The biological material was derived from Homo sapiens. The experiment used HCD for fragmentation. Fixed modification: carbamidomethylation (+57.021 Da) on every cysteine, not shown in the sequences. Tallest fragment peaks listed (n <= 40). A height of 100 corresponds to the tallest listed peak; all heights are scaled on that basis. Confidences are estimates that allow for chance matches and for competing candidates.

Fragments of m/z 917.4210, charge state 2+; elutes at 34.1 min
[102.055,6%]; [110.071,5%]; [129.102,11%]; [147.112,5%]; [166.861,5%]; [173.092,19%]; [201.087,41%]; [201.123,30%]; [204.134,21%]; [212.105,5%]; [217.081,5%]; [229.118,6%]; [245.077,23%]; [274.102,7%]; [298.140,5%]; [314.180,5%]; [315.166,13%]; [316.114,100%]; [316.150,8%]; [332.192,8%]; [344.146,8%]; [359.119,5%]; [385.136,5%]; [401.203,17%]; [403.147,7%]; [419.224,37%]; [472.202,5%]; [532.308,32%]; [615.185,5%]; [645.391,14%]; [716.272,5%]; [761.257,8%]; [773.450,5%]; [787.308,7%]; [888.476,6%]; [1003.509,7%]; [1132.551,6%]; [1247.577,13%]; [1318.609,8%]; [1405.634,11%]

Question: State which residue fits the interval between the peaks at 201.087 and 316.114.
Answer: Delta = 115.027; match: aspartate (D) (residue mass 115.027).

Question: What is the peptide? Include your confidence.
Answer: AEDISADEDDQILSQGK (0.99)

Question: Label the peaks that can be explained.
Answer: immonium E (102.055); y1-H2O (129.102); y1 (147.112); a2 (173.092); b2 (201.087); IS internal (201.123); y2 (204.134); ED-CO internal (217.081); DI internal (229.118); ED internal (245.077); SAD internal (274.102); DIS-H2O internal (298.140); y3-H2O (314.180); y3-NH3 (315.166); b3 (316.114); DIS internal (316.150); y3 (332.192); DDQ internal (359.119); SADE internal (403.147); y4 (419.224); DDQI internal (472.202); y5 (532.308); y6 (645.391); y7 (773.450); y8 (888.476); y9 (1003.509); y10 (1132.551); y11 (1247.577); y12 (1318.609); y13 (1405.634)

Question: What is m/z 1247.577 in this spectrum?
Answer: m/z 1247.577 = y11; the last 11 residues (DEDDQILSQGK), charge 1+.

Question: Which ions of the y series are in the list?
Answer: y1, y2, y3, y4, y5, y6, y7, y8, y9, y10, y11, y12 and y13.

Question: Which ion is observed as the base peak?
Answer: m/z 316.114 corresponds to b3, i.e. the first 3 residues (AED), charge 1+.